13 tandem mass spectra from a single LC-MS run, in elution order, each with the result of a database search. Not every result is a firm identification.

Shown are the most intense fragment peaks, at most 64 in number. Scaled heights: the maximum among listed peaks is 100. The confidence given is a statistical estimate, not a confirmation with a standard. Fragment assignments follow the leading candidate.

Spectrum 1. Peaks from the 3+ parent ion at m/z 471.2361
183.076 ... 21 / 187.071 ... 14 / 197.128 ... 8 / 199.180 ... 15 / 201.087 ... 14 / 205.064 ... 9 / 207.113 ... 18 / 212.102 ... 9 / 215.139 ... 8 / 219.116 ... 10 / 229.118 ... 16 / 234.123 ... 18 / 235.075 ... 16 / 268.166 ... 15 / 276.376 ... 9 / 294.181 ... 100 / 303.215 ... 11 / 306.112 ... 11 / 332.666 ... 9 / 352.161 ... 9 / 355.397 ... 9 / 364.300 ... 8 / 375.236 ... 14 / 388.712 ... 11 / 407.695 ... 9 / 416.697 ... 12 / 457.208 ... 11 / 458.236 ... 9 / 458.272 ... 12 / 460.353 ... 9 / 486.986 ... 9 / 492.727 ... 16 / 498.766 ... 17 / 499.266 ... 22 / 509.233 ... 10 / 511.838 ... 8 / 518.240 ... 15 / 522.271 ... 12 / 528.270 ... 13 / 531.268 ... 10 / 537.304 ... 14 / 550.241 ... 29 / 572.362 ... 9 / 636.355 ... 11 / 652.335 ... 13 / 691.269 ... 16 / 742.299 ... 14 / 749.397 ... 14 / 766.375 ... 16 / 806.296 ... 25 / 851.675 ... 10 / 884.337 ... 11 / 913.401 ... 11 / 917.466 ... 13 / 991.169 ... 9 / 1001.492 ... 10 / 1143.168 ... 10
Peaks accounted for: -
Best match: unassigned

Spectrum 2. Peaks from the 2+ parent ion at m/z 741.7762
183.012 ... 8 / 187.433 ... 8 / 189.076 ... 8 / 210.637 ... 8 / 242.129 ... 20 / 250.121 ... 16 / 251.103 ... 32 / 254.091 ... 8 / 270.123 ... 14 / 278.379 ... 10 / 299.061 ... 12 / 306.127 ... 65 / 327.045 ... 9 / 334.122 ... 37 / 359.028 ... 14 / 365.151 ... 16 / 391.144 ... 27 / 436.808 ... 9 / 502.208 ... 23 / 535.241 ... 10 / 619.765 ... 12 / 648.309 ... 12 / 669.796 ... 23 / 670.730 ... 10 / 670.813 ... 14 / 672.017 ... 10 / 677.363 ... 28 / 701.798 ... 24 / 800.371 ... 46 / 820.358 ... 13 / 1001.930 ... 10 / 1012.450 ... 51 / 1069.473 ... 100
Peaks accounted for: -
Best match: unidentified

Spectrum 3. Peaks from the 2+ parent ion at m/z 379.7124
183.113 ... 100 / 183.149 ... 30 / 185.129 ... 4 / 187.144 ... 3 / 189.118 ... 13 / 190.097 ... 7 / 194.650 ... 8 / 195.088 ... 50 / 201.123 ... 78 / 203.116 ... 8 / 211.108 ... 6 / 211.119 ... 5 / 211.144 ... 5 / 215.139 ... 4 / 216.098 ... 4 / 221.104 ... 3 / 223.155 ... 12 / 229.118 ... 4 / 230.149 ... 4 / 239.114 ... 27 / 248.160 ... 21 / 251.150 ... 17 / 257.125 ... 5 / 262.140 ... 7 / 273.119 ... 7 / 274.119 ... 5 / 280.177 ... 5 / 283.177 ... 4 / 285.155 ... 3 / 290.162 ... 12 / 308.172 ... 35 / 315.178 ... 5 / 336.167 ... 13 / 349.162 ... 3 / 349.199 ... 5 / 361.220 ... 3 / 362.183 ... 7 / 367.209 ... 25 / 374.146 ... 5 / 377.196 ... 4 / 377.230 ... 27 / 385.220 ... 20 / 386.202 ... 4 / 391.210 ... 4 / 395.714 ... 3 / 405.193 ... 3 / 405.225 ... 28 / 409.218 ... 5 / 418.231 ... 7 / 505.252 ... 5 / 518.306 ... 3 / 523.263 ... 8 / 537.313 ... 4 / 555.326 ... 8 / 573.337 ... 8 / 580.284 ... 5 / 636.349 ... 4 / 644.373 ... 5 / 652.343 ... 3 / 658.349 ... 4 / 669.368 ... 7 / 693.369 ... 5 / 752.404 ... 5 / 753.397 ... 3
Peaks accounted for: -
Best match: unknown

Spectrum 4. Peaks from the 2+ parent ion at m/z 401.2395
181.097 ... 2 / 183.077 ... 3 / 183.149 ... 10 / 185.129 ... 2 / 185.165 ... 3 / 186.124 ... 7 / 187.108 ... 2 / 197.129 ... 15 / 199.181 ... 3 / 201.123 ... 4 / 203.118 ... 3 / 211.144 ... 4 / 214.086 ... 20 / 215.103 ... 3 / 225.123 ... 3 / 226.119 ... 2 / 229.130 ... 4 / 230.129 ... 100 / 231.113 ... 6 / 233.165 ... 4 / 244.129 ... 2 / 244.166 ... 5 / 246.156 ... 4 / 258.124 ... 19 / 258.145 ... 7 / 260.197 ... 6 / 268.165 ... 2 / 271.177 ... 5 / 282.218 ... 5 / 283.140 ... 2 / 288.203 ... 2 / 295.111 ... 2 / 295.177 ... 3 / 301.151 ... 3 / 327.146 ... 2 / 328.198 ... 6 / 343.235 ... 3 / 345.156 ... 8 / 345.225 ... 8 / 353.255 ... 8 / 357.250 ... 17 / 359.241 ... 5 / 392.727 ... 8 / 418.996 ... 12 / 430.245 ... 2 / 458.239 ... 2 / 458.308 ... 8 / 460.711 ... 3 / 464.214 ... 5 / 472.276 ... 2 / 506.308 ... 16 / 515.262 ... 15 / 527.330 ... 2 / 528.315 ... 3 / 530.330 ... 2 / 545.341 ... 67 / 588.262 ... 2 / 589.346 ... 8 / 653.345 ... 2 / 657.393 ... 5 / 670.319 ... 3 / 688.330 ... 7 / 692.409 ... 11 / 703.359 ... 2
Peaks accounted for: -
Best match: unassigned

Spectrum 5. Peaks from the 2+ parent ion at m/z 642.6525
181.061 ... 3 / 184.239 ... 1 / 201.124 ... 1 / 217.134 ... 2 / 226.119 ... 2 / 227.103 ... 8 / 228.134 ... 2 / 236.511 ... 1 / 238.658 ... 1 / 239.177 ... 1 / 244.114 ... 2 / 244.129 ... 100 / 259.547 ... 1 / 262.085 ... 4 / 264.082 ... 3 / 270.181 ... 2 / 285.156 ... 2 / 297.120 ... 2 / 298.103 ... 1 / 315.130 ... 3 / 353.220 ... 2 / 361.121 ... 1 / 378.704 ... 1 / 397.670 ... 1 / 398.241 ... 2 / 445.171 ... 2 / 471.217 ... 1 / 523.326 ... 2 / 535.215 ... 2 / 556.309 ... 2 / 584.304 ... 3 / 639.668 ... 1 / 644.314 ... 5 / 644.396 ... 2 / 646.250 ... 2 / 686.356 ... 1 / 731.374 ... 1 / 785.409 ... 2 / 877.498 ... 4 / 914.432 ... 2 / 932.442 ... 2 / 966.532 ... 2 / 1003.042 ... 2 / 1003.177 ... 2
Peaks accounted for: -
Best match: no peptide assigned

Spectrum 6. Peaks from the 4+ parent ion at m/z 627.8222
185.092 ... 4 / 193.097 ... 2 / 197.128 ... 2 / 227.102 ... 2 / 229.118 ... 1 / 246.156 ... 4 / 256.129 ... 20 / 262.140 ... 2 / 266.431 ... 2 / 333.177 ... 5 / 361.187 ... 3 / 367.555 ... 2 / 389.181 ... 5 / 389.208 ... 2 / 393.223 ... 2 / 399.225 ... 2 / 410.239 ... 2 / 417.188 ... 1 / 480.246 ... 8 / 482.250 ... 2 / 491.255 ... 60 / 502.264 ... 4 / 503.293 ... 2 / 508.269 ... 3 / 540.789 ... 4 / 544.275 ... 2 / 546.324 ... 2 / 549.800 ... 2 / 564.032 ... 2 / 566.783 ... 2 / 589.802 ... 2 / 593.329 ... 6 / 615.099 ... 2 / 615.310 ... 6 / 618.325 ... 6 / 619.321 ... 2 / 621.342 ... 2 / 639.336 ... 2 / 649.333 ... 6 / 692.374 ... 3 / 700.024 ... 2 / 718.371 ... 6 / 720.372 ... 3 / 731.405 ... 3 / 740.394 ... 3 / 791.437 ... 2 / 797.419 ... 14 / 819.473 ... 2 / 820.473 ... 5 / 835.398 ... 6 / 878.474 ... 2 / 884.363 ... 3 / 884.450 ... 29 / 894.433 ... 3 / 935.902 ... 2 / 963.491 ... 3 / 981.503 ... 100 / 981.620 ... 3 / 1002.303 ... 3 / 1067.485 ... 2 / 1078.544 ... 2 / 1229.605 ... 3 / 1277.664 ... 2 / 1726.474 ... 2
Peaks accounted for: -
Best match: no reliable match
Seems to contain ions of: SSVPSGFLFADK (2+, m/z 627.82): y2 262.140, y3 333.177, y4 480.246, y5 593.329, y6 740.394, y7 797.419, y8 884.450, y9 981.503

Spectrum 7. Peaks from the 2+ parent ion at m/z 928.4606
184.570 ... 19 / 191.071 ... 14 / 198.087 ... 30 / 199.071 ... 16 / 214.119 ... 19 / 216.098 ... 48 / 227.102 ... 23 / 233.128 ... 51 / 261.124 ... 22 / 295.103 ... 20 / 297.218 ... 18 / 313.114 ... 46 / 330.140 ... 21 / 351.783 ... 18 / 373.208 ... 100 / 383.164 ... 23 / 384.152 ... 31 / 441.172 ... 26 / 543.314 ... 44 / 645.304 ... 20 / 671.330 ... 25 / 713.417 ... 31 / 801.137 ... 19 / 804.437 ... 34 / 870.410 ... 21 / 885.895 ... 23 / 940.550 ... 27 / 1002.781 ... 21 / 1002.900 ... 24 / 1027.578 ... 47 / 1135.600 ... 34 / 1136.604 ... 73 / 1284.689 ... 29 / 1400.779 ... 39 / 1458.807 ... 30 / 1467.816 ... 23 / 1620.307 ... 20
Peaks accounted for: -
Best match: unidentified

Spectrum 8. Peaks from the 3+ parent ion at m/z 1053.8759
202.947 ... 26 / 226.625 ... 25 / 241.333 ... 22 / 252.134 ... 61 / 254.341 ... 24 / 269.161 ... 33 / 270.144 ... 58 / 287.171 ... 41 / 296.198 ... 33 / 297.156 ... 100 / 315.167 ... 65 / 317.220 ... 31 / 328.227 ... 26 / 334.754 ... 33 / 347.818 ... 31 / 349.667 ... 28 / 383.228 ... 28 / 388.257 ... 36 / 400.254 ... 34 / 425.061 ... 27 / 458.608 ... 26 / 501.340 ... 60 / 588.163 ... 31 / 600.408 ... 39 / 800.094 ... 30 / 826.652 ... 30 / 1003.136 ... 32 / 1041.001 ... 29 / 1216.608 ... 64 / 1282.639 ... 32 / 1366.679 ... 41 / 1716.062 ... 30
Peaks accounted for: -
Best match: not identified
Seems to contain ions of: LGGSLPATLYAQYAHNTALNSDNNAVLAGLK (3+, m/z 1053.21): b4 315.167, y3 317.220, y4 388.257, y5 501.340, y6 600.408

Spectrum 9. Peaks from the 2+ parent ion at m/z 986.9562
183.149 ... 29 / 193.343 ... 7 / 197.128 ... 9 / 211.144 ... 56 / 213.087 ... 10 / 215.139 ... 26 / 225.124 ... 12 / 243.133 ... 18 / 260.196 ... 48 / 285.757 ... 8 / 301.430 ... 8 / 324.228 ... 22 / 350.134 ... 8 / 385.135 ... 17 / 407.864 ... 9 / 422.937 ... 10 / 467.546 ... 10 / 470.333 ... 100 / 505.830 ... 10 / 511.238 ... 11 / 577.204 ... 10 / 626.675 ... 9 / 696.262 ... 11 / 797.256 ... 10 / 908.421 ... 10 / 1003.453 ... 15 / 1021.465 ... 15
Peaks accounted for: -
Best match: unassigned

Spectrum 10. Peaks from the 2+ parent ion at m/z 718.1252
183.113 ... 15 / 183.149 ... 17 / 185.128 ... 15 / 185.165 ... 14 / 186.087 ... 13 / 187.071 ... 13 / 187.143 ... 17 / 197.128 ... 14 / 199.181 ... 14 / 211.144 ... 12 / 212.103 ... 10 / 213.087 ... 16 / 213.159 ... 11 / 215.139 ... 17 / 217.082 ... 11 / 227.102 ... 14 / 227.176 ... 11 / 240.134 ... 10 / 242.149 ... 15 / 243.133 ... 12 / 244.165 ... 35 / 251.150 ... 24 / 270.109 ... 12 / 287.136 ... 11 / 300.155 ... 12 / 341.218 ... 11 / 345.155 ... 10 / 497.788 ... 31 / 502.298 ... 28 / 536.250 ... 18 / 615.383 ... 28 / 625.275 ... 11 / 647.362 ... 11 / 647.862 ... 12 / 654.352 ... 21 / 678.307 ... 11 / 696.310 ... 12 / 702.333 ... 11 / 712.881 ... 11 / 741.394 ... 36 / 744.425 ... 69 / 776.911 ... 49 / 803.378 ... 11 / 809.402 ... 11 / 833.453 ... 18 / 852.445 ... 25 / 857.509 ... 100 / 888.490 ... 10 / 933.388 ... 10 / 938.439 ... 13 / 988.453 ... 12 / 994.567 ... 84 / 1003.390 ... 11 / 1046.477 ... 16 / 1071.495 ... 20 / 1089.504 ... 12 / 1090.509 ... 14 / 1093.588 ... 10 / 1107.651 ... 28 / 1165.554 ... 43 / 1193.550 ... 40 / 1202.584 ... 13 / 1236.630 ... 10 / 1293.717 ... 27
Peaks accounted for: -
Best match: not identified
Seems to contain ions of: VKTDEETGQTLIAGMGELHLEILVDR (4+, m/z 717.63): y4 502.298, y5 615.383, b6 702.333, y6 744.425, b7 803.378, y7 857.509, b9 988.453, y8 994.567, b10 1089.504, y9 1107.651, b11 1202.584, y11 1293.717

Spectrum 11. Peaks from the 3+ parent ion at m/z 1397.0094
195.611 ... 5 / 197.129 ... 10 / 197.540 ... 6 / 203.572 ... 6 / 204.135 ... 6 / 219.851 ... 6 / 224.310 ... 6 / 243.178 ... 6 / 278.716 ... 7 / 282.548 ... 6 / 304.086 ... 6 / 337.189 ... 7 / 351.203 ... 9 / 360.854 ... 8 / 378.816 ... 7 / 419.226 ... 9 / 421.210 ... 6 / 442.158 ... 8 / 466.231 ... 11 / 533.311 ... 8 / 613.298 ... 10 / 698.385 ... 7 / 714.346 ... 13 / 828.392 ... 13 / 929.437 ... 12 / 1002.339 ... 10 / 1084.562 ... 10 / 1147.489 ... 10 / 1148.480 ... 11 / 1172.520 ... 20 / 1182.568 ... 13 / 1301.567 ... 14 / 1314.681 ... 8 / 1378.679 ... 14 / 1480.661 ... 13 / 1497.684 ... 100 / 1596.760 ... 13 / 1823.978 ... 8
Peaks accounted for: -
Best match: unidentified
Seems to contain ions of: YKEVDLTVSM[Oxidation]PVGPVTFAVTDYYVPVEGGETNTFDFGK (3+, m/z 1396.67): y2 204.135, y3 351.203, b3 421.210, y4 466.231, y5 613.298, y6 714.346, y7 828.392, y8 929.437, y11 1172.520, b10 1182.568, y12 1301.567, y14 1497.684, y15 1596.760

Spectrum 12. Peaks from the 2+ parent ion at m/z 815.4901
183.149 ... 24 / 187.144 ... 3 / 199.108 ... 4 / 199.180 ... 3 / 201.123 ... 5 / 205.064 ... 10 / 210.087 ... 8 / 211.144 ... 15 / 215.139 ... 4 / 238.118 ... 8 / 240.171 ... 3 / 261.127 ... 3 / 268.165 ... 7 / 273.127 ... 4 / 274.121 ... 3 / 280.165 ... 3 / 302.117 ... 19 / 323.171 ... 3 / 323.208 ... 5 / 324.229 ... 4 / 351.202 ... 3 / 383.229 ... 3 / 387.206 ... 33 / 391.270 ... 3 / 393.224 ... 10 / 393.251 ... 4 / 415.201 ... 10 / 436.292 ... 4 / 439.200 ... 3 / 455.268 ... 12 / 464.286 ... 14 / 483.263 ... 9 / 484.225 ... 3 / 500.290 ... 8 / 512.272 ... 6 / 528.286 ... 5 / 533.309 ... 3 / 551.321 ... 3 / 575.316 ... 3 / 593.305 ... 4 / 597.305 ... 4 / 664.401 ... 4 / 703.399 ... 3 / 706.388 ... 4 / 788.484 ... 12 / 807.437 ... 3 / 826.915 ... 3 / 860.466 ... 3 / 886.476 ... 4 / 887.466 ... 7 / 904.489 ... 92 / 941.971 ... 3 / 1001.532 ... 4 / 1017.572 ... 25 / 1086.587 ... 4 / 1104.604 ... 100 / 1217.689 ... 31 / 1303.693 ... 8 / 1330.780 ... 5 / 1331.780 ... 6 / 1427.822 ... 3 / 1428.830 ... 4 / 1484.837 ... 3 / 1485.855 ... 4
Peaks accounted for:
788.484 y7
324.229 b3
199.180 a2
Best match: LIPRTFGGGTKLEIK (confidence 30%)
Likely co-fragmented peptide: M[Oxidation]GPLLSLPTLAEAFR (2+, m/z 816.44): b2 205.064, b3 302.117, y3 393.224, b4 415.201, b5 528.286, y5 593.305, y6 706.388, y7 807.437, y8 904.489, y9 1017.572, y10 1104.604, y11 1217.689, y12 1330.780, y13 1427.822

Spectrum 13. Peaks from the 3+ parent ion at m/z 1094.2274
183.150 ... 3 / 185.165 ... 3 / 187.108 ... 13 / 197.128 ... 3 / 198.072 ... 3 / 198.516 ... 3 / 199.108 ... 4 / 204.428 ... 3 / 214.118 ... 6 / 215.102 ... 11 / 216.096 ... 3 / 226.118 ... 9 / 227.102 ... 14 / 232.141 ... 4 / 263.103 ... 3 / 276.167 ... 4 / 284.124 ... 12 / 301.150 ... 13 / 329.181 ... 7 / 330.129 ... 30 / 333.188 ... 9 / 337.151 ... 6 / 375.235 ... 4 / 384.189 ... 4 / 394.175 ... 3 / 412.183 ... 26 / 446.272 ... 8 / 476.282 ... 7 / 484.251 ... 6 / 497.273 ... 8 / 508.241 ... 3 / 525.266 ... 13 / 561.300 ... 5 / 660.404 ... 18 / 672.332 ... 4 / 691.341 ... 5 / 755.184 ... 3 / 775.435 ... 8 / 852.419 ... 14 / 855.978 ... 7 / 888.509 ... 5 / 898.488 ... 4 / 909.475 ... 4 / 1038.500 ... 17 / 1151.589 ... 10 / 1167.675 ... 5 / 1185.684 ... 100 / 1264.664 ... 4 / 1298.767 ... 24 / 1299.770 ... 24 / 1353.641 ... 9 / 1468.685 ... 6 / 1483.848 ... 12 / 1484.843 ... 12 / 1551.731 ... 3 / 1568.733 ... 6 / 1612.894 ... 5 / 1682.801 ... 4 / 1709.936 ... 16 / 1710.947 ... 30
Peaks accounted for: -
Best match: no peptide assigned
Seems to contain ions of: VNVGNVTLEPQFLSVLTNSDIWYQDITGR (3+, m/z 1093.56): b2 214.118, y2 232.141, y3 333.188, y4 446.272, b5 484.251, y5 561.300, y7 852.419, y8 1038.500, y9 1151.589, y11 1353.641, y13 1568.733, b16 1710.947

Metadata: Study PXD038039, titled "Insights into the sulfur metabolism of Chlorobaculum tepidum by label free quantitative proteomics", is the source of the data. In terms of species, the sample is from Chlorobaculum tepidum TLS. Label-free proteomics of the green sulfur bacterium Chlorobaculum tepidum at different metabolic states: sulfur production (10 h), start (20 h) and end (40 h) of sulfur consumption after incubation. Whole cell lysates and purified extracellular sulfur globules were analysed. Sample conditions: material: whole cell lysate; time: 40 hours post incubation. Proteins were digested with trypsin. Peptide fragmentation: HCD.